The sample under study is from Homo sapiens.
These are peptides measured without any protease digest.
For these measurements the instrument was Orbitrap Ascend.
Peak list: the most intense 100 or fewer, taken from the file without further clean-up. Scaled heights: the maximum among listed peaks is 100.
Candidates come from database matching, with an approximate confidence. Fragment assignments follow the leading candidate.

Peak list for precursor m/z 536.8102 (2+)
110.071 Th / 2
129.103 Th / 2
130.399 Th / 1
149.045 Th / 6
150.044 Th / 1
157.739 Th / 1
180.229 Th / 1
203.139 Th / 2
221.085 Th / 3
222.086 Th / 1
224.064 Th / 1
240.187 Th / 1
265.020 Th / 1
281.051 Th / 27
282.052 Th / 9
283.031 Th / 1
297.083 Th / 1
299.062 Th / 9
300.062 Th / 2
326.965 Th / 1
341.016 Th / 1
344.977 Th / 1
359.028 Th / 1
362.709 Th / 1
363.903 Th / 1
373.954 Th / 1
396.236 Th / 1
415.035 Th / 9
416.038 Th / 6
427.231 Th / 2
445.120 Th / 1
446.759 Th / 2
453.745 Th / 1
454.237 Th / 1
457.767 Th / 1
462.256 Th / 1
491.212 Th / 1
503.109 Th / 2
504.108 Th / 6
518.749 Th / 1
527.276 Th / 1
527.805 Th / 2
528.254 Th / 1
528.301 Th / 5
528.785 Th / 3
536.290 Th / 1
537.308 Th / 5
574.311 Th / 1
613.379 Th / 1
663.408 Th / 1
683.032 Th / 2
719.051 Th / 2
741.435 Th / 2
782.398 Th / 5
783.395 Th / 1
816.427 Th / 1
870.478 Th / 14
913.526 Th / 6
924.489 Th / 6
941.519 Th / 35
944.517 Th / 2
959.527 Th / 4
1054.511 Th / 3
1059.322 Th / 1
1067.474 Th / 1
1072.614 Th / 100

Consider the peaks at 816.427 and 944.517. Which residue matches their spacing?
The gap is 128.090, which matches lysine (K), residue mass 128.095.

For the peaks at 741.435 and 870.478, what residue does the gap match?
The spacing comes out at 129.043. That corresponds to glutamate (E), residue mass 129.043.

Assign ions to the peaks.
203.139 y2 +AL; 816.427 y7; 944.517 y8 +K; 613.379 b5; 741.435 b6 +Q; 870.478 b7 +E; 941.519 b8 +A; 362.709 b6-17(2+); 427.231 b7-17(2+); 924.489 b8-17; 462.256 b8-18(2+); 913.526 a8; 527.805 precursor-18(2+); 528.301 precursor-17(2+); 1072.614 precursor

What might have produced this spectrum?
- KKRAEQEAL	secure

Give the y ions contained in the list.
y2, y7 and y8.

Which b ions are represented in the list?
b5, b6, b7 and b8.